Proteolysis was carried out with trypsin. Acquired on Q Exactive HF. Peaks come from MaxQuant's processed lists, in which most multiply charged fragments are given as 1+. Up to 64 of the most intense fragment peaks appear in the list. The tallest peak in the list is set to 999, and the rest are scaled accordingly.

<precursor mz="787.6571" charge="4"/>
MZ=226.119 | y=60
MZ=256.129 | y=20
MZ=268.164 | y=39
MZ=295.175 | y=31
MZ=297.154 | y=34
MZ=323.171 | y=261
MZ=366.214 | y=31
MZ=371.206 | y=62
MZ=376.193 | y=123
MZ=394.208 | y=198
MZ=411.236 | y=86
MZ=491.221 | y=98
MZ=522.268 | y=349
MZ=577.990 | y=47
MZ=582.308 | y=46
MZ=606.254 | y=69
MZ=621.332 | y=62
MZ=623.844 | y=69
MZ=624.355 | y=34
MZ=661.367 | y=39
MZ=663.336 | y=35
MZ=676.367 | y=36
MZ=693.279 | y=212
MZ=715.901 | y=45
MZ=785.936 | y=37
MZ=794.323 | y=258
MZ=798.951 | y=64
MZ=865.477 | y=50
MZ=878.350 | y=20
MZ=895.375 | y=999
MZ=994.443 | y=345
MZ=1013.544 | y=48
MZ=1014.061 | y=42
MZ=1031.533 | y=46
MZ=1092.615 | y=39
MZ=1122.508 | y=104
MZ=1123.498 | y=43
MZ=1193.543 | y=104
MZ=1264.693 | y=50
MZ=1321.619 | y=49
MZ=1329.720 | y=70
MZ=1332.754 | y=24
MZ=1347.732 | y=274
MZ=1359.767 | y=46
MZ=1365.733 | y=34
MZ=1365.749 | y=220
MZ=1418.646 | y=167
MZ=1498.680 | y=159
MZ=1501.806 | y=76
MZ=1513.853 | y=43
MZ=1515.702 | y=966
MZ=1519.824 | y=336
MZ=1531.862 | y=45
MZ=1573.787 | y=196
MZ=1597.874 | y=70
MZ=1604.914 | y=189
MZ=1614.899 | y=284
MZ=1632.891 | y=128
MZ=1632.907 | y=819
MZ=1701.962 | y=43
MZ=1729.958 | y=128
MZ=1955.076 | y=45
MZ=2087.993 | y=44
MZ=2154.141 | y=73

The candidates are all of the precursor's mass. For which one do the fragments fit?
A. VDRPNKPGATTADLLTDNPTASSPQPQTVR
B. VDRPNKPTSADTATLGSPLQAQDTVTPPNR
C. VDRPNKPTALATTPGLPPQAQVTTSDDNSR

C, VDRPNKPTALATTPGLPPQAQVTTSDDNSR. Per candidate, the matched b and y ions number 2 for A, 2 for B and 24 for C.

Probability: 99%
Ion assignments: y8 (895.38); y14 (1515.70); b16 (1632.91); int(PPQAQ) (522.27); y9 (994.44); b15 (1519.82); b16-H2O (1614.90); b13-H2O (1347.73); int(PPQ) (323.17); y7 (794.32); b13 (1365.75); y6 (693.28); int(PPQA) (394.21); a16 (1604.91); y13 (1418.65); y14-NH3 (1498.68); b17 (1729.96); y3 (376.19); y10 (1122.51); y11 (1193.54); y4 (491.22); b15-H2O (1501.81); b21 (2154.14); y5 (606.25); b12-H2O++ (623.84); b3 (371.21); int(PPQAQV) (621.33); b4-NH3++ (226.12); b12 (1264.69); b17++ (865.48); y12 (1321.62); b20++ (1013.54); b5 (582.31); b19 (1955.08); a17 (1701.96); b10 (1092.62); int(PGL) (268.16); int(PQA) (297.15); int(TPG) (256.13); y8-NH3 (878.35)